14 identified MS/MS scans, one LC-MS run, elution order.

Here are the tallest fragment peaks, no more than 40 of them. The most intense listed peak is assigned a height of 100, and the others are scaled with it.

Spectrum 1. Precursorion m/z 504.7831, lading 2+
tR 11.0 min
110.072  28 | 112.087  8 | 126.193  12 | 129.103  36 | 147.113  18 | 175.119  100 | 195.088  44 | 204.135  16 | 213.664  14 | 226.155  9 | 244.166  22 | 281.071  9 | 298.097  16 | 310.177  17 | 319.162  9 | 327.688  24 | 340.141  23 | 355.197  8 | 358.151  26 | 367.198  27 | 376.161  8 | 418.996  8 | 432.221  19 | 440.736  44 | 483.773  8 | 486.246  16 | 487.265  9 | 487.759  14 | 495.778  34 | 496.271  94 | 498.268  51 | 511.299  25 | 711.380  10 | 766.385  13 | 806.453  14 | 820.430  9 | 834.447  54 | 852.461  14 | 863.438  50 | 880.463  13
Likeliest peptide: KPERPPER (98%)
Ion assignments: 112.087 immonium R-NH3; 175.119 y1; 226.155 b2; 327.688 y5++; 355.197 b3; 432.221 y7-NH3++; 440.736 y7++; 495.778 precursor-H2O++; 496.271 precursor-NH3++; 498.268 y4; 511.299 b4; 766.385 y6-NH3; 806.453 a7; 834.447 b7; 863.438 y7-NH3; 880.463 y7

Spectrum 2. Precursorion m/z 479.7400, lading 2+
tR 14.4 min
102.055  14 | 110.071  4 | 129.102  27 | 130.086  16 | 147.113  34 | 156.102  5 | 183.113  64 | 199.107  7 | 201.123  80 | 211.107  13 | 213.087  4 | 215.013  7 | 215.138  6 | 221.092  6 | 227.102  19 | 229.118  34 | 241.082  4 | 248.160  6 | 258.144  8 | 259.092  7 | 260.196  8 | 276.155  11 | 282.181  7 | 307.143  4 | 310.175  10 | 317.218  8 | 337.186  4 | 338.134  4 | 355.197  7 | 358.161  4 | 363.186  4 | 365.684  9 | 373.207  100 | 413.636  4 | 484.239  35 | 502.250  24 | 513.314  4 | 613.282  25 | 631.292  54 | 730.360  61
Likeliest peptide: EVVEEPEK (99%)
Ion assignments: 102.055 a1; 129.102 y1-H2O; 130.086 y1-NH3; 147.113 y1; 199.107 int EP-CO; 201.123 a2; 211.107 b2-H2O; 227.102 int EP; 229.118 b2; 241.082 int EE-H2O; 258.144 y2-H2O; 259.092 int EE; 276.155 y2; 307.143 y5-H2O++; 310.175 b3-H2O; 355.197 y3-H2O; 358.161 int VEE; 365.684 y6++; 373.207 y3; 484.239 y4-H2O; 502.250 y4; 613.282 y5-H2O; 631.292 y5; 730.360 y6

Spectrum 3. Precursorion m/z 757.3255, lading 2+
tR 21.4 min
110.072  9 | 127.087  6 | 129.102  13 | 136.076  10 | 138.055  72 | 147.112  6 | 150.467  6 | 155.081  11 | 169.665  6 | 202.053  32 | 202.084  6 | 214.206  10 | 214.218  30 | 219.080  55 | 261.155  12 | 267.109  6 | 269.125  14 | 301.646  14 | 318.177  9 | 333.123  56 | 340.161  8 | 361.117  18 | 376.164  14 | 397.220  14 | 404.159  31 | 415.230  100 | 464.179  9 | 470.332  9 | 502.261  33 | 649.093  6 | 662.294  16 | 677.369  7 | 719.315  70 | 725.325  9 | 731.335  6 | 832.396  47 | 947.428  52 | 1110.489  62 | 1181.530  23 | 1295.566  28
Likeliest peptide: AM(ox)NAYDLGC(cam)SPGGGK (99%)
Ion assignments: 129.102 y1-H2O; 136.076 immonium Y; 147.112 y1; 155.081 b2-CH4SO; 219.080 b2; 261.155 y3; 269.125 b3-CH4SO; 318.177 y4; 333.123 b3; 340.161 b4-CH4SO; 376.164 a4; 404.159 b4; 415.230 y5; 464.179 int NAYD; 502.261 y6; 662.294 y7; 719.315 y8; 725.325 precursor-CH4SO++; 731.335 b7-CH4SO; 832.396 y9; 947.428 y10; 1110.489 y11; 1181.530 y12; 1295.566 y13

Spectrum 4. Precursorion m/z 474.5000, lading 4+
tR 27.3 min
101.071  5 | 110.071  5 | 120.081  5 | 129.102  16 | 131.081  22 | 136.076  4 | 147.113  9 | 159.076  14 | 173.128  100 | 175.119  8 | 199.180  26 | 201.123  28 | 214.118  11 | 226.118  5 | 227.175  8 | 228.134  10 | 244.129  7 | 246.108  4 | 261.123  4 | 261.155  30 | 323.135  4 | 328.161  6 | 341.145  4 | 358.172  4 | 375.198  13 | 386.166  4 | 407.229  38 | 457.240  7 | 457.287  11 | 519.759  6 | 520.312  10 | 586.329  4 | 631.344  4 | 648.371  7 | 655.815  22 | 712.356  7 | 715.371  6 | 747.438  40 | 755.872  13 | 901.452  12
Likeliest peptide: LLSASIGNTHWEEPGKR (99%)
Ion assignments: 110.071 immonium H; 175.119 y1; 199.180 a2; 227.175 b2; 246.108 int SAS; 457.287 y4; 519.759 y8++; 586.329 y5; 655.815 y11++; 712.356 y12++; 715.371 y6; 755.872 y13++; 901.452 y7

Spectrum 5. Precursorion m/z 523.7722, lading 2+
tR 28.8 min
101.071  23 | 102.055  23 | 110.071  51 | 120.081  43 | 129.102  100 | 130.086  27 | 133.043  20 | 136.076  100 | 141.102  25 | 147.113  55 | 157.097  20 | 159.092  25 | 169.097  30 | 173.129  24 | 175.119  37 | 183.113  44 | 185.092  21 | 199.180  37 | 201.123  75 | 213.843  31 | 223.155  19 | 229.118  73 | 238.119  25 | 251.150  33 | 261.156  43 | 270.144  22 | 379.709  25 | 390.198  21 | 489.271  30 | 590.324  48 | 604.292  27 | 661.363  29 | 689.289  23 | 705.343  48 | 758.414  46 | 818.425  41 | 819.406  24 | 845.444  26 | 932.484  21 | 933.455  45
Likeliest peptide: IDLTDVENK (99%)
Ion assignments: 102.055 immonium E; 129.102 y1-H2O; 130.086 y1-NH3; 147.113 y1; 201.123 a2; 229.118 b2; 261.156 y2; 390.198 y3; 489.271 y4; 604.292 y5; 705.343 y6; 818.425 y7; 933.455 y8

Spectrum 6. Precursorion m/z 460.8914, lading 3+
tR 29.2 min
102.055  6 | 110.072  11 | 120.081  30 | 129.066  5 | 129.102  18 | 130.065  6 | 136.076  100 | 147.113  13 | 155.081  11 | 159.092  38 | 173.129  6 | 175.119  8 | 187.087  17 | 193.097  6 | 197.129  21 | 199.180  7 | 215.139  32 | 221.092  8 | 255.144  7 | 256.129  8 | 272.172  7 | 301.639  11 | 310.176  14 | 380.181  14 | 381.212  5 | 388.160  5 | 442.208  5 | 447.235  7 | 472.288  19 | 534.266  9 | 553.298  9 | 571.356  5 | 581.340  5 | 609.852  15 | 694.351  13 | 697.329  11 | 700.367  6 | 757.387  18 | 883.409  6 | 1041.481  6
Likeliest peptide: ELPGTWYSHYK (99%)
Ion assignments: 102.055 a1; 110.072 immonium H; 129.102 y1-H2O; 136.076 immonium Y; 147.113 y1; 155.081 int PG; 159.092 immonium W; 215.139 a2; 256.129 int PGT; 310.176 y2; 380.181 y9+++; 388.160 int YSH; 442.208 y6++; 447.235 y3; 534.266 y4; 697.329 y5; 883.409 y6; 1041.481 y8

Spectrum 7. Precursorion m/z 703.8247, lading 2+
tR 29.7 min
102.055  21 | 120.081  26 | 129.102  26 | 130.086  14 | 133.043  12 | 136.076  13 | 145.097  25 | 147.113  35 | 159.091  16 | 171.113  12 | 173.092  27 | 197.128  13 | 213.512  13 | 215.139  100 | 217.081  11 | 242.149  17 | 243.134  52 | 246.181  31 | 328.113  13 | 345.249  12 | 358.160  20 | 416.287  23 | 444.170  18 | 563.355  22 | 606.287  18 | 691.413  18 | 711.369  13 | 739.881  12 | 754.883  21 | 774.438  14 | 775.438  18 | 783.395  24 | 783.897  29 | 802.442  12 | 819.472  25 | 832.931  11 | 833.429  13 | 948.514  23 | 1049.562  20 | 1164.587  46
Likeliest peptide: TAEEELQGTWDK (90%)
Ion assignments: 102.055 immonium E; 129.102 y1-H2O; 130.086 y1-NH3; 145.097 a2; 147.113 y1; 159.091 immonium W; 173.092 b2; 606.287 y5
Another precursor seems to contribute: LEDTEQQFAVVK [z=2] - 243.134 b2; 246.181 y2; 345.249 y3; 358.160 b3; 416.287 y4; 563.355 y5; 691.413 y6; 819.472 y7; 948.514 y8; 1049.562 y9; 1164.587 y10

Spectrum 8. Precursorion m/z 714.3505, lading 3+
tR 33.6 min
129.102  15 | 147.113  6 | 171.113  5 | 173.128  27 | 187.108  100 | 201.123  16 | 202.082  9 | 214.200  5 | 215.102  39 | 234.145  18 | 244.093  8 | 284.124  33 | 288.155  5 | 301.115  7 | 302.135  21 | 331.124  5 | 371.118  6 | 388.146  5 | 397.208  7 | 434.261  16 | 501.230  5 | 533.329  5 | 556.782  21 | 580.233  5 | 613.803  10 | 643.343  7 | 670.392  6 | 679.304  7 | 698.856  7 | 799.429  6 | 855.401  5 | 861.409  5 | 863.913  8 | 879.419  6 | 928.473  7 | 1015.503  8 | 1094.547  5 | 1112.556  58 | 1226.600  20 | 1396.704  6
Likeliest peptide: DVSLSNEGLNPSEEHVSISK (99%)
Ion assignments: 129.102 y1-H2O; 147.113 y1; 171.113 int GL; 173.128 int SL-CO; 187.108 a2; 201.123 int SL; 202.082 int SN; 215.102 b2; 234.145 y2; 244.093 int NE; 284.124 b3-H2O; 288.155 int SLS; 301.115 int NEG; 302.135 b3; 331.124 int SNE; 388.146 int SNEG; 397.208 b4-H2O; 434.261 y4; 533.329 y5; 556.782 y10++; 580.233 int PSEEH; 613.803 y11++; 670.392 y6; 679.304 int PSEEHV; 698.856 y13++; 799.429 y7; 855.401 y16-NH3++; 863.913 y16++; 928.473 y8; 1015.503 y9; 1094.547 y10-H2O; 1112.556 y10; 1226.600 y11; 1396.704 y13

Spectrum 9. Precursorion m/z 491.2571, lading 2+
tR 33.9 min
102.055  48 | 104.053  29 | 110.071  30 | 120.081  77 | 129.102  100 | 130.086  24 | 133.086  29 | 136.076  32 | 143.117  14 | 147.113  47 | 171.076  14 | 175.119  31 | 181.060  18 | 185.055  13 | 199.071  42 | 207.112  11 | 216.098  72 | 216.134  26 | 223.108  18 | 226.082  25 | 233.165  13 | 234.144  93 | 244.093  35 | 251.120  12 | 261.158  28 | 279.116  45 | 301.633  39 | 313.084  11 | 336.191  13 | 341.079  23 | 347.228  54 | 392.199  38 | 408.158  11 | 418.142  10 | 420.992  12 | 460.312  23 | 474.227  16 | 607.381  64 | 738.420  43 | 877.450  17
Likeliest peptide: NEMFLISK (99%)
Ion assignments: 102.055 immonium E; 104.053 immonium M; 120.081 immonium F; 129.102 y1-H2O; 130.086 y1-NH3; 147.113 y1; 216.098 a2; 216.134 y2-H2O; 226.082 b2-H2O; 233.165 int FL-CO; 234.144 y2; 244.093 b2; 251.120 int MF-CO; 261.158 int FL; 279.116 int MF; 347.228 y3; 392.199 int MFL; 408.158 int EMF; 460.312 y4; 607.381 y5; 738.420 y6

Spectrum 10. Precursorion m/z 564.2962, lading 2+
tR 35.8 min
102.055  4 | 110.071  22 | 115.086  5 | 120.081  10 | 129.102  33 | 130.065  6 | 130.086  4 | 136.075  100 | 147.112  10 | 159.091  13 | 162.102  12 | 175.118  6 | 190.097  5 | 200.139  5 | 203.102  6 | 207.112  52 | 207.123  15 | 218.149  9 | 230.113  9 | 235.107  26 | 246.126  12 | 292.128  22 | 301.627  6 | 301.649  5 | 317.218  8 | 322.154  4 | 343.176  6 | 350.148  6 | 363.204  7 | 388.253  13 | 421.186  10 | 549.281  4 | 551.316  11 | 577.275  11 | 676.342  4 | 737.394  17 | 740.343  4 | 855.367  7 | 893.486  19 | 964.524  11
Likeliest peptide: YAGVWYAVAK (99%)
Ion assignments: 129.102 y1-H2O; 130.086 y1-NH3; 136.075 immonium Y; 147.112 y1; 159.091 immonium W; 200.139 y2-H2O; 207.112 a2; 218.149 y2; 235.107 b2; 292.128 b3; 317.218 y3; 322.154 int WY-CO; 343.176 int GVW; 350.148 int WY; 388.253 y4; 421.186 int WYA; 549.281 a5; 551.316 y5; 577.275 b5; 737.394 y6; 740.343 b6; 893.486 y8; 964.524 y9

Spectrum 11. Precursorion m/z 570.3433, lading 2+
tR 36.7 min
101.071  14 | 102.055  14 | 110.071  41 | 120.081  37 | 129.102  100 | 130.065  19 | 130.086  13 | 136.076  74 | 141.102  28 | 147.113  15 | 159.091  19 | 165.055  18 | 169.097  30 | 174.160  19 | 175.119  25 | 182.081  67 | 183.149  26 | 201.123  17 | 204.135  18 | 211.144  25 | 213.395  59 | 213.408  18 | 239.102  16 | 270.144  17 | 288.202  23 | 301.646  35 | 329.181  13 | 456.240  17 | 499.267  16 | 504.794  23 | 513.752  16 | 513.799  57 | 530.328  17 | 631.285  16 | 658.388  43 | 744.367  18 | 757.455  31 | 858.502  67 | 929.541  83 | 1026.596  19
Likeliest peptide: LPATVQLELR (99%)
Ion assignments: 101.071 immonium Q; 102.055 immonium E; 175.119 y1; 183.149 a2; 211.144 b2; 270.144 int PAT; 288.202 y2; 329.181 int TVQ; 504.794 y9-H2O++; 513.799 y9++; 530.328 y4; 658.388 y5; 757.455 y6; 858.502 y7; 929.541 y8; 1026.596 y9

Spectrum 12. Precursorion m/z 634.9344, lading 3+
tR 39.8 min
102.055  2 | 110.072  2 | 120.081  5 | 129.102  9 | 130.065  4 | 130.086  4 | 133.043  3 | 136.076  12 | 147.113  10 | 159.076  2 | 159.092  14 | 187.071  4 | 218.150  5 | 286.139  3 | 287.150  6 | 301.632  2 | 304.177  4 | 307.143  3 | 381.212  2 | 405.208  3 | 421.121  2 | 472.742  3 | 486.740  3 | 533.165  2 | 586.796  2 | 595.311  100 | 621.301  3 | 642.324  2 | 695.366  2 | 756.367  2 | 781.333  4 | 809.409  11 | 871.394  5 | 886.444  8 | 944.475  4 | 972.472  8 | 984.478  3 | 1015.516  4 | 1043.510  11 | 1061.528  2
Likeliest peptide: NEC(cam)EMFPTIC(cam)GSAVC(cam)K (90%)
Ion assignments: 102.055 immonium E; 120.081 immonium F; 129.102 y1-H2O; 130.086 y1-NH3; 133.043 immonium C(cam); 147.113 y1; 307.143 y2; 533.165 b4; 621.301 y6; 781.333 y7

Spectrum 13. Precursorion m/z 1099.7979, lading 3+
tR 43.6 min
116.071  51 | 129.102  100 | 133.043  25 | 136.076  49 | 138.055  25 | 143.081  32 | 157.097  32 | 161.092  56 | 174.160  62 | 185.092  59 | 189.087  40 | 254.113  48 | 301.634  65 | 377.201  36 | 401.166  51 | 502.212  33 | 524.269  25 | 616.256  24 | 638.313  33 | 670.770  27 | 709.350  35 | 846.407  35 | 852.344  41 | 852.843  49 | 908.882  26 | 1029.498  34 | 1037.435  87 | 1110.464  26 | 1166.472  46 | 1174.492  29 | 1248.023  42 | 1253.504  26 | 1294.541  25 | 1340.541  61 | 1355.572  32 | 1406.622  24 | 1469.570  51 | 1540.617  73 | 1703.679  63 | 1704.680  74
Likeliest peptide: STPSSETNFQEC(cam)LLYAESSC(cam)C(cam)HANFTEK (90%)
Ion assignments: 129.102 y1-H2O; 133.043 immonium C(cam); 136.076 immonium Y; 157.097 int PS-CO; 161.092 a2; 185.092 int PS; 189.087 b2; 377.201 y3; 401.166 int PSSE; 502.212 int PSSET; 524.269 y4; 616.256 int PSSETN; 638.313 y5; 670.770 y11++; 709.350 y6; 846.407 y7; 852.344 y14++; 852.843 y14++ M+1; 908.882 y15++; 1166.472 y9; 1253.504 y10; 1340.541 y11; 1469.570 y12; 1540.617 y13; 1703.679 y14; 1704.680 y14 M+1

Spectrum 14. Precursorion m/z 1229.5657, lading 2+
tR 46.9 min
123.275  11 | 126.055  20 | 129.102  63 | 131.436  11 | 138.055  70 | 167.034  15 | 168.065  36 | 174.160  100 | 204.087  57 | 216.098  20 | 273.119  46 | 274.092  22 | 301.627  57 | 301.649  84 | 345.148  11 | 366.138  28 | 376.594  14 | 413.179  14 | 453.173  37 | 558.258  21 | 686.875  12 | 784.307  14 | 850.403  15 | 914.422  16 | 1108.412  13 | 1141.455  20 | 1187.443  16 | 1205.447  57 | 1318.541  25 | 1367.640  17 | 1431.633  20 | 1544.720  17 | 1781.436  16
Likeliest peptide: SQGLADDNIIILPHTDQC(cam)M(ox)TEA (90%)
Ion assignments: 216.098 b2; 273.119 b3; 784.307 b8-NH3; 914.422 b9; 1108.412 y9; 1141.455 y10-CH4SO; 1187.443 y10-H2O; 1205.447 y10; 1318.541 y11; 1431.633 y12; 1544.720 y13

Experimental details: Taxon: Xenopus laevis. The study characterises the protein composition of calvaria (frontoparietal) bone from metamorphic Xenopus laevis tadpoles, to compare variation between sister proteins produced by gene duplication. Bone matrix proteins were extracted sequentially with guanidine (E1) and then EDTA (E2) and analysed by shotgun proteomics. The sample: material: calvaria bone (frontoparietal); time: stage NF60 (metamorphic tadpole). The protease used was trypsin. Data were collected with HCD fragmentation on Q Exactive HF-X.